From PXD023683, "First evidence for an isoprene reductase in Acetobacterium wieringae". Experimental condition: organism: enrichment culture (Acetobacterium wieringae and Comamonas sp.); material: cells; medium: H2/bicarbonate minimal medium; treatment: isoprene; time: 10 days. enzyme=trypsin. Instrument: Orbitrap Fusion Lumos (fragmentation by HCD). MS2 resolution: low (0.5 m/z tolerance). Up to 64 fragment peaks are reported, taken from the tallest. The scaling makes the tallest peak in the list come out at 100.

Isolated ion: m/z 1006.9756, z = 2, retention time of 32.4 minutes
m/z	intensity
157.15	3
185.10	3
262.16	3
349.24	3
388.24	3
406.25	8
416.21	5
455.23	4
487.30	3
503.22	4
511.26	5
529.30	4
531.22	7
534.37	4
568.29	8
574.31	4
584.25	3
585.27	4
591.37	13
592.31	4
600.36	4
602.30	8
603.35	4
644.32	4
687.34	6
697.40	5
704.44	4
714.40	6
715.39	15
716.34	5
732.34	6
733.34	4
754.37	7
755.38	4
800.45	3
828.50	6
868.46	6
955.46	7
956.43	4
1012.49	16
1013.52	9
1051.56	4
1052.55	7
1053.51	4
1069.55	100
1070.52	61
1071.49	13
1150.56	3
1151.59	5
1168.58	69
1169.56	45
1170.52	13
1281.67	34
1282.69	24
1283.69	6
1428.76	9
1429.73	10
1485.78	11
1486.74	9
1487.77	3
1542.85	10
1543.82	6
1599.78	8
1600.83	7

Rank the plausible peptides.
{"ALDNGGGFIVGGSNYGQGSSR": "99%"}

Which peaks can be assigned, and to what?
185.10 [b2], 262.16 [y2], 349.24 [y3], 388.24 [y4-18], 406.25 [y4], 511.26 [b6-17], 534.37 [y5], 568.29 [b7-17], 574.31 [y6-17], 585.27 [b7], 591.37 [y6], 592.31 [y6 13C], 704.44 [a8], 714.40 [b8-18], 715.39 [b8-17], 716.34 [b8-17 13C], 732.34 [b8], 754.37 [y7], 755.38 [y7 13C], 800.45 [y17^2], 828.50 [b9-17], 868.46 [y8], 955.46 [y9], 956.43 [y9 13C], 1012.49 [y10], 1013.52 [y10 13C], 1051.56 [y11-18], 1052.55 [y11-17], 1053.51 [y11-17 13C], 1069.55 [y11], 1070.52 [y11 13C], 1150.56 [y12-18], 1151.59 [y12-17], 1168.58 [y12], 1169.56 [y12 13C], 1281.67 [y13], 1282.69 [y13 13C], 1428.76 [y14], 1429.73 [y14 13C], 1485.78 [y15], 1486.74 [y15 13C], 1542.85 [y16], 1543.82 [y16 13C], 1599.78 [y17], 1600.83 [y17 13C]